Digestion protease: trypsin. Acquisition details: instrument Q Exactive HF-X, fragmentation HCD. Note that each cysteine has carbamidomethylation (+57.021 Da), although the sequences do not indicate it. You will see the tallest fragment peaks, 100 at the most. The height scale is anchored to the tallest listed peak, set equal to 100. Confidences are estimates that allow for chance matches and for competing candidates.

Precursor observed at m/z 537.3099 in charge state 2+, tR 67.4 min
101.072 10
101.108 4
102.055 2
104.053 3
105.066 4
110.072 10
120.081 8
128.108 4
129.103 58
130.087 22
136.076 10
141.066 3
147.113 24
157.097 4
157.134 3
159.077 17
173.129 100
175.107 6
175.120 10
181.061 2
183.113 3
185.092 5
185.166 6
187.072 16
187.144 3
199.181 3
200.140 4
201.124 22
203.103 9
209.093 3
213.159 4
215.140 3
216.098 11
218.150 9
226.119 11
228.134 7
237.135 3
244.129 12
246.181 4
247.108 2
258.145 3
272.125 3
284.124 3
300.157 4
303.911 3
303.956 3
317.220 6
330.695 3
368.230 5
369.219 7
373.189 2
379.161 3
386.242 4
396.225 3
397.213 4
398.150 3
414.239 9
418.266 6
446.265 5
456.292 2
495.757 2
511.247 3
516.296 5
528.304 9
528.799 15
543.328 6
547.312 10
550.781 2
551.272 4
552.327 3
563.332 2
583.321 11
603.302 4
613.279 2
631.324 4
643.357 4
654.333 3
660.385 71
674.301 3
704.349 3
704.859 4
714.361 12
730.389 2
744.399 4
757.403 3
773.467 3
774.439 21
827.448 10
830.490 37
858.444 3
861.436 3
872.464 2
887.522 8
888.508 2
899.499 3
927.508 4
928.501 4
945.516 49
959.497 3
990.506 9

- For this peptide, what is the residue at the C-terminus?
  R (arginine).

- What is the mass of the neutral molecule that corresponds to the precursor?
  With 1.00728 as the proton mass, (m/z − 1.00728) × 2 = 1072.605 Da.

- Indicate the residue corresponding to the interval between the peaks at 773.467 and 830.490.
  The difference is 57.023, which corresponds to glycine (G), residue mass 57.021.

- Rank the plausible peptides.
  KN(+0.98)GIPFQLR (prob. 0.99)

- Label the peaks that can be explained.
  imm(Q)	101.07
a1	101.11
imm(F)	120.08
y1	175.12
b2-H2O	226.12
b2	244.13
b3-NH3	284.12
y5^2	330.70
internal PFQ	373.19
a4	386.24
b4-H2O	396.23
b4-NH3	397.21
b4	414.24
prec-H2O^2	528.30
prec-NH3^2	528.80
y4	563.33
y5-NH3	643.36
y5	660.39
y6	773.47
y7	830.49
b8	899.50
y8	945.52

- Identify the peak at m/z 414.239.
  m/z 414.239 is due to b4, that is, the first 4 residues (KNGI), charge 1+.

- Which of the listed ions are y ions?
  y1, y4, y5, y6, y7 and y8.

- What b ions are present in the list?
  b2, b4 and b8.